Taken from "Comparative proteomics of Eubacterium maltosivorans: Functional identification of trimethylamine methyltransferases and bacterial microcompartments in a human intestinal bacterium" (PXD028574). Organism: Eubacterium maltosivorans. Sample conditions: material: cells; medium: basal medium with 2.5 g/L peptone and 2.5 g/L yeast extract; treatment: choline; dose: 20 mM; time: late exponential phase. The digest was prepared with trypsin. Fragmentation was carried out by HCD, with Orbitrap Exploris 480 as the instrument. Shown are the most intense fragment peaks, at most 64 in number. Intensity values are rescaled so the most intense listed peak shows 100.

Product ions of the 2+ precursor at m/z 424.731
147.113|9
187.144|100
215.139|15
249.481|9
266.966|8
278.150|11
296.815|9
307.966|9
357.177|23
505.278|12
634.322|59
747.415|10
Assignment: TLENLMK
Estimated confidence: secure, 99%
Lower-ranked matches: nothing close
Modified residues: none
Elemental formula: C36H65N9O12S
Bonds covered: 5 of 6
Protein: Rubrerythrin family protein (CPZ25_011190, A0A4P9C8N2)
Organism: Eubacterium maltosivorans
Observed mass: 847.447 Da
Order not shown by the fragments: N4-L5
Assigned peaks: 147.113 [y1]; 278.150 [y2]; 505.278 [y4]; 634.322 [y5]; 747.415 [y6]; 215.139 [b2]; 187.144 [a2]; 357.177 [internal-LEN]